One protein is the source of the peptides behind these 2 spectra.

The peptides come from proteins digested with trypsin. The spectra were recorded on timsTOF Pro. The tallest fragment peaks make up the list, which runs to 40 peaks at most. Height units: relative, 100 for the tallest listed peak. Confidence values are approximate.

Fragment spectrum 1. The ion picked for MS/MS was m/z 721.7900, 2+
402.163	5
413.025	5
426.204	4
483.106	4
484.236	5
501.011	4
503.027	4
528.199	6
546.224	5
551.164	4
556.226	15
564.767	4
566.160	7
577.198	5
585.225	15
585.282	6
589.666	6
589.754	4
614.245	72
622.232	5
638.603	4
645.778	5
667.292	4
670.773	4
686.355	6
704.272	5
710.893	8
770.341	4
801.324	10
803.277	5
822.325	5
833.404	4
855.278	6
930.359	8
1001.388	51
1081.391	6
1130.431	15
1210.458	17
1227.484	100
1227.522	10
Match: SQPEAEESC[Carbamidomethyl]YDK
Match confidence: secure
Also possible: none found
Fragment matches: 1227.484 -> y10 | 614.245 -> y10^2+ | 1001.388 -> y8 | 1210.458 -> y10-NH3 | 1130.431 -> y9 | 556.226 -> internal-PEAEE | 930.359 -> y7

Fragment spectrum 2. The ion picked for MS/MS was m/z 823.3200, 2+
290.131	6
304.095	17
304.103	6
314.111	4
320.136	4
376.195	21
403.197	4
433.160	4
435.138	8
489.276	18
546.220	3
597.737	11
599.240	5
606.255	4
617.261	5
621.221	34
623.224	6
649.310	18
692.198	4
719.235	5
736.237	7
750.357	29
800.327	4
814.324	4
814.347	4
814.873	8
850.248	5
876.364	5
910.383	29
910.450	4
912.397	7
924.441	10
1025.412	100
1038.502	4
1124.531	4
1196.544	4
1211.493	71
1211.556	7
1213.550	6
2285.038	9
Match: DGMMWDC[Carbamidomethyl]TC[Carbamidomethyl]IGSGR
Match confidence: secure
Also possible: none found
Fragment matches: 1025.412 -> y9 | 1211.493 -> y10 | 621.221 -> b5 | 910.383 -> y8 | 750.357 -> y7 | 376.195 -> y4 | 489.276 -> y5 | 649.310 -> y6 | 304.095 -> b3 | 597.737 -> y10-NH3^2+ | 435.138 -> b4 | 736.237 -> b6 | 814.324 -> precursor-H2O^2+ | 606.255 -> y10^2+

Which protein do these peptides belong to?
Fibronectin (fn1b, A0A8C9ZX75, Sander lucioperca).